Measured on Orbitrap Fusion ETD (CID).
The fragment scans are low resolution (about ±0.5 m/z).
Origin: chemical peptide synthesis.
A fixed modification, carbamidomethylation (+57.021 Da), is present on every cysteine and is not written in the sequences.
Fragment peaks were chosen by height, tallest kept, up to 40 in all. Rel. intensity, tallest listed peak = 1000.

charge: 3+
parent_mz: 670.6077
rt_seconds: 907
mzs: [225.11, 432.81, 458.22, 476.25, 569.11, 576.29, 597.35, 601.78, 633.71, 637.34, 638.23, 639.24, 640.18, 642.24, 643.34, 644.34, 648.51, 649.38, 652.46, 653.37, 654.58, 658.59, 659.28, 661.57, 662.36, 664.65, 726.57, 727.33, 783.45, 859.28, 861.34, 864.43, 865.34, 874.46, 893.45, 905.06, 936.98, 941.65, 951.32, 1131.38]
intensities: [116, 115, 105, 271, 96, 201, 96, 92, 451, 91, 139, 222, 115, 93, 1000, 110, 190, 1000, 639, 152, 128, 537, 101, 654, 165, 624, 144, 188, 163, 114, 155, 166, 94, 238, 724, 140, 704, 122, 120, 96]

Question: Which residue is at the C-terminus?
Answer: R, that is, arginine.

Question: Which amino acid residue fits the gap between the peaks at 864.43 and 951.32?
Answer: With a residue mass of 87.03, serine (S) matches the gap of 86.89.

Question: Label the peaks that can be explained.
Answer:
y6 727.33
y7 +H 864.43
y7 2+ 432.81
y8 +S 951.32
y10 2+ +EA 576.29
y11 2+ +D 633.71
y14 2+ +LAD 783.45
y16 2+ +GY 893.45
y17 2+ +S 936.98
b2 +HS 225.11
b8 859.28
b12 2+ 642.24
y8 2+ or y4-NH3 476.25
p-H2O 3+ 664.65
y7 13C 865.34

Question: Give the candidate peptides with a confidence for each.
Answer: HSGYLADDEASHSM(+15.99)CSAR
Estimated confidence: 99%